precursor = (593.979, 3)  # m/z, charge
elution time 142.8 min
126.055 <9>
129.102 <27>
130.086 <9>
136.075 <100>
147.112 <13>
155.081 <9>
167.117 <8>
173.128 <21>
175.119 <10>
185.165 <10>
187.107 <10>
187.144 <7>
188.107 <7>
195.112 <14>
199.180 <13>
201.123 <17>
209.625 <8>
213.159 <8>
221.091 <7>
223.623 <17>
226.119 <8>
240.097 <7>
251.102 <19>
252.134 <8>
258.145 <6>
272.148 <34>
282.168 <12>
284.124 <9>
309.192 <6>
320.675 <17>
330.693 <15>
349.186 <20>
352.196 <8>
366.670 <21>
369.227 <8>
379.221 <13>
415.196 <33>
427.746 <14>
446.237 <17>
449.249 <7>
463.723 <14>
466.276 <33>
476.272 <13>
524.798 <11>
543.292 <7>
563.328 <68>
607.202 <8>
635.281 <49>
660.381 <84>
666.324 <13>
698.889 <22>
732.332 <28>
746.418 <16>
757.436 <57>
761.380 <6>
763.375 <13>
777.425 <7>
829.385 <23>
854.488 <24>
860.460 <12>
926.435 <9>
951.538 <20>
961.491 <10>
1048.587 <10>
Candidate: YGYPPGPPPPPPPPPPR - 0.99
Formula: C88H122N20O20
Monoisotopic mass: 1778.9144 Da
Bond coverage: 12 of 16
Protein match: RNA-binding motif protein 4.3 (rbm4.3, Q6NXC1)
Position in protein: 183-199
Species: Danio rerio
Neutral mass: 1778.915 Da
Order taken from the database: Y1-G2, P4-G6
Fragment matches: 136.075: immonium Y | 155.081: int. PG | 167.117: int. PP-CO | 175.119: y1+ | 195.112: int. PP | 221.091: b2+ | 252.134: int. PPG | 282.168: y5++ | 330.693: y6++ | 349.186: int. PPGP | 352.196: y3-NH3+ | 369.227: y3+ | 379.221: y7++ | 415.196: int. GYPP | 427.746: y8++ | 446.237: int. PPGPP | 449.249: y4-NH3+ | 466.276: y4+ | 476.272: y9++ | 524.798: y10++ | 543.292: int. PPGPPP | 563.328: y5+ | 635.281: b6+ | 660.381: y6+ | 698.889: y14++ | 732.332: b7+ | 757.436: y7+ | 829.385: b8+ | 854.488: y8+ | 926.435: b9+ | 951.538: y9+ | 1048.587: y10+

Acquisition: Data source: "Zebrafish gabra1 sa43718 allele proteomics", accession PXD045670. Sampled organism(s): Danio rerio. Sample conditions: material: whole brain homogenate. The protease used was trypsin. Instrument for these spectra: Q Exactive.